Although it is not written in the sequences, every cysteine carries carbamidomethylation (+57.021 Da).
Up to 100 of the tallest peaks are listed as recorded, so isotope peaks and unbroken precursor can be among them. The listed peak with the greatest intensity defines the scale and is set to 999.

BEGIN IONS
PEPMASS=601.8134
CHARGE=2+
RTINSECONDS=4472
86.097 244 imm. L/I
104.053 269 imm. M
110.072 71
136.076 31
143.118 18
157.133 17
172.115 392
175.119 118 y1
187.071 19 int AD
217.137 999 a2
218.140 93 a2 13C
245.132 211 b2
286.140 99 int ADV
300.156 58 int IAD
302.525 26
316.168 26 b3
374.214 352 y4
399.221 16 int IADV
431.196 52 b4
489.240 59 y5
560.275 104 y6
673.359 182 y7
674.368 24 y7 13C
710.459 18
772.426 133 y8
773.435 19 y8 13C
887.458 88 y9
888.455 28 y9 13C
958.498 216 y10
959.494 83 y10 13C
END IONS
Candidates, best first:
1. MIADVLADAGAR | 0.99
Modifications: none | Chemical formula: C50H87N15O17S | Calculated monoisotopic mass: 1201.6125 Da | Matched intensity: 86% | Cleavages seen: 8 of 11 | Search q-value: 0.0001 | Protein match: Ribosome-recycling factor (frr, A0A2T7W604) | Precursor neutral mass: 1201.612 Da | Order not fixed by the main ion series: M1-I2, A9-A11

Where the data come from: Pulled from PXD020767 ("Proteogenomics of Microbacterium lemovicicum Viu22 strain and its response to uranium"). Source species: Microbacterium sp. LEw-1055. The protease used was trypsin. MS instrument: Q Exactive HF.